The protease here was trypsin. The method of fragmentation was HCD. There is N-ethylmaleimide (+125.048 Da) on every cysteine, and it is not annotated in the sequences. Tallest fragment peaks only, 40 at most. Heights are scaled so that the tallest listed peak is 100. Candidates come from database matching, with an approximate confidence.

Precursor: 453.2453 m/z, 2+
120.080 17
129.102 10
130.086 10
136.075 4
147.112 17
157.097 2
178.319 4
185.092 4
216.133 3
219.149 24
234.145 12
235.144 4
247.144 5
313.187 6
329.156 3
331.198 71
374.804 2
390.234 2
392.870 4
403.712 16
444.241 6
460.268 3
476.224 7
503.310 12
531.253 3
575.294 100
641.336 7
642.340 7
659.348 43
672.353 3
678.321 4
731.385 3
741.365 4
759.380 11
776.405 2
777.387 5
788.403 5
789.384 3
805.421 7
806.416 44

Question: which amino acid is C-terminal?
K, lysine.

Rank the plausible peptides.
{"VFGRDPSK": "very high"}

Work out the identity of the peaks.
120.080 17 immonium F
129.102 10 y1-H2O
130.086 10 y1-NH3
136.075 4 ?
147.112 17 y1
157.097 2 internal PS-CO
178.319 4 ?
185.092 4 internal PS
216.133 3 y2-H2O
219.149 24 a2
234.145 12 y2
235.144 4 ?
247.144 5 b2
313.187 6 y3-H2O
329.156 3 internal GRD
331.198 71 y3
374.804 2 ?
390.234 2 ?
392.870 4 ?
403.712 16 y7^2
444.241 6 parent-H2O^2
460.268 3 b4
476.224 7 internal FGRD
503.310 12 ?
531.253 3 ?
575.294 100 b5
641.336 7 y6-H2O
642.340 7 ?
659.348 43 y6
672.353 3 b6
678.321 4 ?
731.385 3 a7
741.365 4 b7-H2O
759.380 11 b7
776.405 2 ?
777.387 5 ?
788.403 5 y7-H2O
789.384 3 y7-NH3
805.421 7 ?
806.416 44 y7

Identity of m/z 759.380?
It is b7 at m/z 759.380: the first 7 residues (VFGRDPS), charge 1+.

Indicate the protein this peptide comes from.
Iron-sulfur cluster biogenesis chaperone, mitochondrial (RHTO0S_10e00210g, A0A061B5K6, Rhodotorula toruloides), residues 382 to 389; number of other genes with the same peptide: 2.

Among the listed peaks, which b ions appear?
b2, b4, b5, b6 and b7.

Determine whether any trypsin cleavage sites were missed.
1, after R4.